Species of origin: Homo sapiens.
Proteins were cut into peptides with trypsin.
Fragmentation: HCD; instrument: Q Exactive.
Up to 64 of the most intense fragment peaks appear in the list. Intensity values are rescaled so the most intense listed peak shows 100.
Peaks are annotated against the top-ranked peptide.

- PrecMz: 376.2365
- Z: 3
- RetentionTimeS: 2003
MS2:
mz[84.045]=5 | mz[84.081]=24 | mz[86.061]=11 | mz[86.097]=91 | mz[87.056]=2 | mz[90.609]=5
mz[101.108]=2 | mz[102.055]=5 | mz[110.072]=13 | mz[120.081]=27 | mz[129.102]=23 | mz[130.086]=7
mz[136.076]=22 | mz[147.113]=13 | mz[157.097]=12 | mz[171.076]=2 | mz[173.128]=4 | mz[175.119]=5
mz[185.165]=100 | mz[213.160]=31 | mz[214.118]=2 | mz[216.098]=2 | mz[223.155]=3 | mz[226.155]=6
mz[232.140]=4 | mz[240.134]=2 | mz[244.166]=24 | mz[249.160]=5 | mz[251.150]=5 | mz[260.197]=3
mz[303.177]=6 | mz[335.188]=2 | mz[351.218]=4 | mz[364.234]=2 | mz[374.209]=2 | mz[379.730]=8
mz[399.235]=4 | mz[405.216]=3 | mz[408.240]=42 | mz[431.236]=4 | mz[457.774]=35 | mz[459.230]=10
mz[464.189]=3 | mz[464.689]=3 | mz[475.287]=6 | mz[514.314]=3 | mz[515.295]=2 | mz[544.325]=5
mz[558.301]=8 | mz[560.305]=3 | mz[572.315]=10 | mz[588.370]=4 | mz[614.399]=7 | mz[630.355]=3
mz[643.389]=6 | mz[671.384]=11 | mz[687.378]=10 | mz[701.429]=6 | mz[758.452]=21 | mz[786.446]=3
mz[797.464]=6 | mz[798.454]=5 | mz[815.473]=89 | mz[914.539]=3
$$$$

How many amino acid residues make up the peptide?
11 residues.

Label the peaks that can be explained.
84.081: imm K-NH3
86.097: imm L/I
101.108: imm K
129.102: y1-H2O
130.086: y1-NH3
147.113: y1
157.097: int(VG)
185.165: a2
213.160: b2
214.118: int(VGG)
226.155: y2-H2O
244.166: y2
351.218: y6 2+
379.730: y7 2+
399.235: y8-H2O 2+
408.240: y8 2+
457.774: y9 2+
514.314: y10 2+
614.399: y5
701.429: y6
758.452: y7
797.464: y8-H2O
798.454: y8-NH3
815.473: y8
914.539: y9

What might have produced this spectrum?
VLVGGSTRIPK, probability 0.99

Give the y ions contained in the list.
y1, y2, y5, y6, y7, y8, y9 and y10.

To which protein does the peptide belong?
Heat shock-related 70 kDa protein 2 (HSPA2, P54652), residues 338 to 348 (shared; other genes: 5).